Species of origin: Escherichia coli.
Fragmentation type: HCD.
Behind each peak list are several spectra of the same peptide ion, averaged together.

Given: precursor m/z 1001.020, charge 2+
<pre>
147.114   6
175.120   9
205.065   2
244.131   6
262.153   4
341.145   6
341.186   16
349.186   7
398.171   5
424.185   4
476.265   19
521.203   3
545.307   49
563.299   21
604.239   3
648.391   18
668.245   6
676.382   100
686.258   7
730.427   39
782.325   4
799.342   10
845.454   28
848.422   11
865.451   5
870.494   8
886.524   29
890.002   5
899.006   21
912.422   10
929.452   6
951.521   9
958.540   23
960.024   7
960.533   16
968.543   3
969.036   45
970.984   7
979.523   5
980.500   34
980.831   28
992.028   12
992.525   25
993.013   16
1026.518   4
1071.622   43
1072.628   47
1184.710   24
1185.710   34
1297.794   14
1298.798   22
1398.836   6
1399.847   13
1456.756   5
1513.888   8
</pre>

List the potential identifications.
GM[Oxidation]GPEN[Deamidated]TLILIDGKPVSSR
Probability: 0.99
Alternative assignments: -

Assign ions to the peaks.
175.12,y1
205.07,b2
262.15,y2
349.19,y3
424.19,b5-CH4SO
545.31,y5
730.43,y7
799.34,b8-H2O
845.45,y8
870.49,y16++
899.01,y17++
912.42,b9-H2O
958.54,y9
969.04,parent-CH4SO++
979.52,b10-CH4SO
992.03,parent-H2O++
992.53,parent-H2O++ isotope
993.01,parent-H2O++ 2nd isotope
1071.62,y10
1072.63,y10 isotope
1184.71,y11
1185.71,y11 isotope
1297.79,y12
1398.84,y13
1456.76,b14

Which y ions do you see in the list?
y1, y2, y3, y5, y7, y8, y9, y10, y11, y12, y13, y16 and y17.